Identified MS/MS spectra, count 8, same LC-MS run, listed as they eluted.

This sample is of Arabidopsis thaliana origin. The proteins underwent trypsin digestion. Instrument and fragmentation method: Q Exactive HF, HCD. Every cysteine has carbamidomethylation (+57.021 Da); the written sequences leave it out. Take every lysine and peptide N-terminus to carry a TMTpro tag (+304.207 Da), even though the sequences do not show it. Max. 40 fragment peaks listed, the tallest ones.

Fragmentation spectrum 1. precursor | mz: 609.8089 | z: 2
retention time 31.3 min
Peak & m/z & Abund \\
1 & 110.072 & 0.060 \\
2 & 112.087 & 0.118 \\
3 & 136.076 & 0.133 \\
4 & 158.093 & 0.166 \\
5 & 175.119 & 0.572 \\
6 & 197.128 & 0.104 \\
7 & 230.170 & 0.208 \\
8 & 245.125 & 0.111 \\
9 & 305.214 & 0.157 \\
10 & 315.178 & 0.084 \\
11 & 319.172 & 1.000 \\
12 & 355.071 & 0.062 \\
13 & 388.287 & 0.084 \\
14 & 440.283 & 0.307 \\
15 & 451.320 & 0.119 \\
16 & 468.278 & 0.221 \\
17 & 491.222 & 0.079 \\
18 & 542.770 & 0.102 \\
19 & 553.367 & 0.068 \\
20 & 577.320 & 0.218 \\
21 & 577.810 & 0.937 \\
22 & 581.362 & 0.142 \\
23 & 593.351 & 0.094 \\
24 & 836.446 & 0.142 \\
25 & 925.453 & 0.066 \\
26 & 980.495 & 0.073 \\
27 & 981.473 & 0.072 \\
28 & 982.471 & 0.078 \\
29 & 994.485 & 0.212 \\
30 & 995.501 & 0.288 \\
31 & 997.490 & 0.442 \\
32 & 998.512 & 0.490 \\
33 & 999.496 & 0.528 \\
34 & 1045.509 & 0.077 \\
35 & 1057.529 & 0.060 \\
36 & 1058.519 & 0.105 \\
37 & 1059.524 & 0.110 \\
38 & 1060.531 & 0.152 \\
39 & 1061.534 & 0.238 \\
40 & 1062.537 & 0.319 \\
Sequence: YLM[Oxidation]GN[Deamidated]GSR
Reliability: near certain, 99%
Close rivals: none
Modified residues: oxidation on M3 and deamidation on N5; Calculated monoisotopic mass: 1217.6035 Da; Observed mass: 1217.603 Da; Stretches of unproven order: G4-N5, G6-S7
Peak assignments:
  319.172 y3
  577.810 precursor-CH4SO++
  175.119 y1
  440.283 a1
  468.278 b1
  158.093 y1-NH3
  305.214 tag ion
  581.362 b2
  836.446 b5-CH4SO
  136.076 imm. Y
  112.087 imm. R-NH3
  245.125 y2-NH3
  491.222 y5
  980.495 b7-CH4SO
  553.367 a2

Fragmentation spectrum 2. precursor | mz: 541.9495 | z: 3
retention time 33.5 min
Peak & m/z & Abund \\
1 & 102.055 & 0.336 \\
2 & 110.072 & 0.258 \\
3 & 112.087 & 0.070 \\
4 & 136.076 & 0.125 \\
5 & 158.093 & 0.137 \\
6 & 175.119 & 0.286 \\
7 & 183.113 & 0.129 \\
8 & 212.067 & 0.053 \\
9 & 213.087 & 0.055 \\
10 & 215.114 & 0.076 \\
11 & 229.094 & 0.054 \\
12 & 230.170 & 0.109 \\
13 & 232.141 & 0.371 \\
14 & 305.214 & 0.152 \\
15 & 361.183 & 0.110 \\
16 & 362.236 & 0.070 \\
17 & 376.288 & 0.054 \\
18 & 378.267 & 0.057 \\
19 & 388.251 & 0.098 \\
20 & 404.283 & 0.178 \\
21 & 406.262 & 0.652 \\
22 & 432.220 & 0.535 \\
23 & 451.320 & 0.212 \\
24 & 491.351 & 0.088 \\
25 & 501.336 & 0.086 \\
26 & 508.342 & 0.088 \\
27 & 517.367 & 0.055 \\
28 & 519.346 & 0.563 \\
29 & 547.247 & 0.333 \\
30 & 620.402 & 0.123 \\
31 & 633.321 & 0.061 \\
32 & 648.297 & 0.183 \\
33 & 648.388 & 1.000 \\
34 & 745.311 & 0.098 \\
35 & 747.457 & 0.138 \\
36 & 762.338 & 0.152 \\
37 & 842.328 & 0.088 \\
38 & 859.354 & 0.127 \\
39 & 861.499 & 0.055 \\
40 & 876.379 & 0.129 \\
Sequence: TIEVNNTDAEGR picked at isotope +1
Reliability: near certain, 99%
Close rivals: none
Modified residues: only the fixed ones; Calculated monoisotopic mass: 1621.8232 Da; Observed mass: 1622.827 Da (M+1 peak); Stretches of unproven order: none
Peak assignments:
  648.388 b3
  406.262 b1
  519.346 b2
  432.220 y4
  232.141 y2
  102.055 imm. E
  547.247 y5
  175.119 y1
  648.297 y6
  305.214 tag ion
  762.338 y7
  747.457 b4
  158.093 y1-NH3
  876.379 y8
  859.354 y8-NH3
  361.183 y3
  745.311 y7-NH3
  491.351 a2
  501.336 b2-H2O
  215.114 y2-NH3
  112.087 imm. R-NH3
  378.267 a1
  861.499 b5
  229.094 internal-NN

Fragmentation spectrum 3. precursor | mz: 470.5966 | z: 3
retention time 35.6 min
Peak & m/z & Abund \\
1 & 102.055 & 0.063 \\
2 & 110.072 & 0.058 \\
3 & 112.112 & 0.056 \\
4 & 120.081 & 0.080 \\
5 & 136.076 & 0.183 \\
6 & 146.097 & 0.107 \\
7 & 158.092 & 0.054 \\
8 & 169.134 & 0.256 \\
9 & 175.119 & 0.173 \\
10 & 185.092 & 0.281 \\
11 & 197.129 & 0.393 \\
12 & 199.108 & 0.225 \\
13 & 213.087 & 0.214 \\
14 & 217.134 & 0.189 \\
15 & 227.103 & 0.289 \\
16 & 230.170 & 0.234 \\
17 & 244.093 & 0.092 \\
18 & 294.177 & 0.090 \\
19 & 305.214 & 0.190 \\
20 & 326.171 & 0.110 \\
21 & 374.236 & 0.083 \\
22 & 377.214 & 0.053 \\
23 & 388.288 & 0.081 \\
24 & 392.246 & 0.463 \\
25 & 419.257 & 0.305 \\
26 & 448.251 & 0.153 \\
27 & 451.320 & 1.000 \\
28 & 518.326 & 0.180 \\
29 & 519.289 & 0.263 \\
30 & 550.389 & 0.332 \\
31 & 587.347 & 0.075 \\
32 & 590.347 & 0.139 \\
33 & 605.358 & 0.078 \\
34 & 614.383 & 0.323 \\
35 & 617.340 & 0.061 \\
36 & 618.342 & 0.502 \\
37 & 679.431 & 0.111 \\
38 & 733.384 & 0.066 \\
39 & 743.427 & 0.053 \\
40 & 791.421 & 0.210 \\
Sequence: NVSADVAATTR picked at isotope +1
Reliability: near certain, 99%
Close rivals: none
Modified residues: only the fixed ones; Calculated monoisotopic mass: 1407.7642 Da; Protein's organism: Arabidopsis thaliana; Observed mass: 1408.768 Da (M+1 peak); Stretches of unproven order: none
Peak assignments:
  419.257 b1
  519.289 y5
  791.421 b5
  305.214 tag ion
  518.326 b2
  175.119 y1
  448.251 y4
  605.358 b3
  587.347 b3-H2O
  733.384 y7
  158.092 y1-NH3
  377.214 y3

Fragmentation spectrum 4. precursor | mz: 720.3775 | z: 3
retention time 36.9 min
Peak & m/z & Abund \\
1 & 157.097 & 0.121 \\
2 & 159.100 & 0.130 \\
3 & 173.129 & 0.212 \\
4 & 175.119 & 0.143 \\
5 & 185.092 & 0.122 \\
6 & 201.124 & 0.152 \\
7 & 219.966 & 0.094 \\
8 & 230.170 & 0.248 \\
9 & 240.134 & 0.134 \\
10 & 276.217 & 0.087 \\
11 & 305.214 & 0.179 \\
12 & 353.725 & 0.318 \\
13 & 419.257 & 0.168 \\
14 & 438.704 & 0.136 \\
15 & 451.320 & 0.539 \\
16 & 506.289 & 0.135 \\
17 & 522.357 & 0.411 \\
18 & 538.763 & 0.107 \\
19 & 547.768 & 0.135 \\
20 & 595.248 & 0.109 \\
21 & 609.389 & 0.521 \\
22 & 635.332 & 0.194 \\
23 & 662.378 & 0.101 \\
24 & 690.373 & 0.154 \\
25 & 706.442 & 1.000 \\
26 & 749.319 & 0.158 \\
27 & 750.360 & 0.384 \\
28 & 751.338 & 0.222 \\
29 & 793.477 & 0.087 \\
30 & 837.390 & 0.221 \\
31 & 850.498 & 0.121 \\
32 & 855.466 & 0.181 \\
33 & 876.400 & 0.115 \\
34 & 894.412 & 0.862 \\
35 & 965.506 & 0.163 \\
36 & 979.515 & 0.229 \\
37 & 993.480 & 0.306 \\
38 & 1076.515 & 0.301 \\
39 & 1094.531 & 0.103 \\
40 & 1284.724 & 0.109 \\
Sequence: NSEDSGVTVDGSPSAK picked at isotope +1
Reliability: near certain, 99%
Close rivals: none
Modified residues: only the fixed ones; Calculated monoisotopic mass: 2157.1047 Da; Observed mass: 2158.111 Da (M+1 peak); Stretches of unproven order: V9-D10
Peak assignments:
  706.442 y4
  894.412 b6
  451.320 y1
  609.389 y3
  522.357 y2
  750.360 b4
  353.725 y4++
  993.480 b7
  1076.515 b8-H2O
  837.390 b5
  173.129 internal-VT-CO
  635.332 b3
  305.214 tag ion
  419.257 b1
  201.124 internal-VT
  506.289 b2
  185.092 internal-SP
  850.498 y6
  157.097 internal-GV
  876.400 b6-H2O
  1094.531 b8
  793.477 y5

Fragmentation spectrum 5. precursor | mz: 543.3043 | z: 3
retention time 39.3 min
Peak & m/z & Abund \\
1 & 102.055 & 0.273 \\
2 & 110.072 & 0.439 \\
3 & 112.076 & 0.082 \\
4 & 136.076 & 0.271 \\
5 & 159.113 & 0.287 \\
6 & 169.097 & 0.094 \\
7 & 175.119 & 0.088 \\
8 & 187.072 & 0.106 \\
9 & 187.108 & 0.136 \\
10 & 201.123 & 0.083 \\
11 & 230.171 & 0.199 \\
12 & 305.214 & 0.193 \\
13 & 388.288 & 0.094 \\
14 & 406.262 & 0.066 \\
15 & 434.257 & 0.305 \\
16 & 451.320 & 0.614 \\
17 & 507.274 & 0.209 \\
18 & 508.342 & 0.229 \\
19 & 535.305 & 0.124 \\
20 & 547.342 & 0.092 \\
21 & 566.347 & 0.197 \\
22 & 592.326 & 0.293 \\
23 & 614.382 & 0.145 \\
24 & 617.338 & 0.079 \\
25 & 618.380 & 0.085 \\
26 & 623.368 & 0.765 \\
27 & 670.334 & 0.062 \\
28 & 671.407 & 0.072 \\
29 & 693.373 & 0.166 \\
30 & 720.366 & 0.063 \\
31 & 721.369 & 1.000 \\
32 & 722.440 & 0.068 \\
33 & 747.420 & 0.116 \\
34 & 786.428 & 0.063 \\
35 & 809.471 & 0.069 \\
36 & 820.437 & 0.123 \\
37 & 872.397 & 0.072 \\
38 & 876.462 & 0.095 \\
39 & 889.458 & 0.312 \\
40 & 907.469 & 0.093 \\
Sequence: ELAEEHYK picked at isotope +1
Reliability: near certain, 99%
Close rivals: none
Modified residues: only the fixed ones; Calculated monoisotopic mass: 1625.8910 Da; Observed mass: 1626.891 Da (M+1 peak); Stretches of unproven order: none
Peak assignments:
  451.320 y1
  110.072 imm. H
  434.257 b1
  102.055 imm. E
  136.076 imm. Y
  305.214 tag ion
  614.382 y2
  747.420 b4
  876.462 b5
  547.342 b2
  618.380 b3
  406.262 a1

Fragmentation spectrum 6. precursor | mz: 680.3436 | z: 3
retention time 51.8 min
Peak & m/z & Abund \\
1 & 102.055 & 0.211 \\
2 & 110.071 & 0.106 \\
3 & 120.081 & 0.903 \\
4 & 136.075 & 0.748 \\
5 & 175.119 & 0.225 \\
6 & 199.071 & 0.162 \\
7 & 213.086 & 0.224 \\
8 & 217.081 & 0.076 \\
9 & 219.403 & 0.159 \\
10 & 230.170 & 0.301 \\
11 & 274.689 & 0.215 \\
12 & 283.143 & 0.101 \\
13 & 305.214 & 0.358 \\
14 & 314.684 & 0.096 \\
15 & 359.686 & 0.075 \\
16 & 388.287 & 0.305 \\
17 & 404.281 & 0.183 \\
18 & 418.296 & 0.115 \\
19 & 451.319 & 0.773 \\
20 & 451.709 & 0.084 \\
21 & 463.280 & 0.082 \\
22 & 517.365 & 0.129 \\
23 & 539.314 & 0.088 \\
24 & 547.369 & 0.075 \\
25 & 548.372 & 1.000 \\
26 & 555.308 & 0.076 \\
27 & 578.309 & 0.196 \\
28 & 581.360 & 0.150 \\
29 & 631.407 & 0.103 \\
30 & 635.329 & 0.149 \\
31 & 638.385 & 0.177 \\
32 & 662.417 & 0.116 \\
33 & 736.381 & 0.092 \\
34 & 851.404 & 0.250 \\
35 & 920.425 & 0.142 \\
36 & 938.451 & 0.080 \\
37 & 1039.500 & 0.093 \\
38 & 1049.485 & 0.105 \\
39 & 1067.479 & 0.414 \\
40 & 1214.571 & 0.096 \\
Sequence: GTN[Deamidated]GTDSEFYNPK
Reliability: near certain, 99%
Close rivals: none
Modified residues: deamidation on N3; Calculated monoisotopic mass: 2038.0140 Da; Observed mass: 2038.009 Da; Stretches of unproven order: G1-T2, S7-E8, F9-Y10
Peak assignments:
  548.372 y2
  120.081 imm. F
  451.319 y1
  136.075 imm. Y
  1067.479 b8
  305.214 tag ion
  851.404 b6
  274.689 y2++
  102.055 imm. E
  578.309 b3
  199.071 internal-TN[Deamidated]-H2O
  635.329 b4
  920.425 b7-H2O
  662.417 y3
  736.381 b5
  463.280 b2
  217.081 internal-TN[Deamidated]

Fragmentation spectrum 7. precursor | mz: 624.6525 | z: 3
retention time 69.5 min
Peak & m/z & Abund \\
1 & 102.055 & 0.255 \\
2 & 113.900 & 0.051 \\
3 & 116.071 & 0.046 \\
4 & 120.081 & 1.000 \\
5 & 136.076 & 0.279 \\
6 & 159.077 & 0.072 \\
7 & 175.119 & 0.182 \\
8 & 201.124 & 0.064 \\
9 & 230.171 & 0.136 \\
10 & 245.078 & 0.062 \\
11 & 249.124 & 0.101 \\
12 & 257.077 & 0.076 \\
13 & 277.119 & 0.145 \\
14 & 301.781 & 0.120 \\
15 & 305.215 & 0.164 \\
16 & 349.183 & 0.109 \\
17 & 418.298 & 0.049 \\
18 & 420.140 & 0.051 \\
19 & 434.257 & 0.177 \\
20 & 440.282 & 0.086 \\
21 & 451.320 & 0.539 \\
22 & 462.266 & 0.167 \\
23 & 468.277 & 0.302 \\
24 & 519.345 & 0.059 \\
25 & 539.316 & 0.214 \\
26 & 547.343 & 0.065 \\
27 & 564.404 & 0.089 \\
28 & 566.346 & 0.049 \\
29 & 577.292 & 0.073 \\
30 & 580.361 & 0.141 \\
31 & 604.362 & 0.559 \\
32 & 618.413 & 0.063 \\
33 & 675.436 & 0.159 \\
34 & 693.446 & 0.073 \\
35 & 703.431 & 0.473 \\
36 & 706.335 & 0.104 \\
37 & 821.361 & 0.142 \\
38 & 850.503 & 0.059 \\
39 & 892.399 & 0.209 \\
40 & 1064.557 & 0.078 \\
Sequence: EIGVFEADEDISSR picked at isotope +1
Reliability: near certain, 99%
Close rivals: none
Modified residues: only the fixed ones; Calculated monoisotopic mass: 1869.9281 Da; Observed mass: 1870.936 Da (M+1 peak); Stretches of unproven order: none
Peak assignments:
  120.081 imm. F
  604.362 b3
  703.431 b4
  102.055 imm. E
  892.399 y8
  175.119 y1
  434.257 b1
  462.266 y4
  305.215 tag ion
  675.436 a4
  277.119 internal-FE
  821.361 y7
  349.183 y3
  706.335 y6
  249.124 internal-FE-CO
  577.292 y5
  547.343 b2
  201.124 internal-IS
  245.078 internal-DE
  519.345 a2
  850.503 b5

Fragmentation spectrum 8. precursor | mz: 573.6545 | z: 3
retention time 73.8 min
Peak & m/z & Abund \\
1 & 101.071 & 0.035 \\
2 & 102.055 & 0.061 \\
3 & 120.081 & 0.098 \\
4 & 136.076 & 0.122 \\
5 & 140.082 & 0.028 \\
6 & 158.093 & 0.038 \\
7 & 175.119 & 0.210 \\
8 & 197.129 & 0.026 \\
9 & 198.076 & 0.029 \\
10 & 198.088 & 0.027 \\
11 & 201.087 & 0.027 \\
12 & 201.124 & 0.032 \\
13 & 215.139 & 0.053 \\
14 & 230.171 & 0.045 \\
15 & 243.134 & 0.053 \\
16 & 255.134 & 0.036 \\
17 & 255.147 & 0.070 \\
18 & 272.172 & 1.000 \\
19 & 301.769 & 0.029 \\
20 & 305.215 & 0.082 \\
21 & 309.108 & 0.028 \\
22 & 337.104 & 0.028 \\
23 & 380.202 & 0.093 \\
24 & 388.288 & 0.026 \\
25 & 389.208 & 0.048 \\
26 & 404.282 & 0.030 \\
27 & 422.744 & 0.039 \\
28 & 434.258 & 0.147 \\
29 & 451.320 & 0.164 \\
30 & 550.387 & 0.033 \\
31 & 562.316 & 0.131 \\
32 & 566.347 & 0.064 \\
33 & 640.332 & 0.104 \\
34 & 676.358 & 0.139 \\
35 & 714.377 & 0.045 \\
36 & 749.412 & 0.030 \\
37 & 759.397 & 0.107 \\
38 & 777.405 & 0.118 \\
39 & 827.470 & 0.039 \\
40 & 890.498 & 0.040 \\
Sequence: EQNTLLEVVDPR picked at isotope +2
Reliability: near certain, 99%
Close rivals: none
Modified residues: only the fixed ones; Calculated monoisotopic mass: 1715.9379 Da; Observed mass: 1717.942 Da (M+2 peak); Stretches of unproven order: E7-D10
Peak assignments:
  272.172 y2
  175.119 y1
  434.258 b1
  676.358 b3
  562.316 b2
  777.405 b4
  759.397 b4-H2O
  305.215 tag ion
  255.147 y2-NH3
  102.055 imm. E
  215.139 internal-TL
  243.134 internal-LE
  714.377 y6
  890.498 b5
  827.470 y7
  158.093 y1-NH3
  101.071 imm. Q
  749.412 a4
  197.129 internal-TL-H2O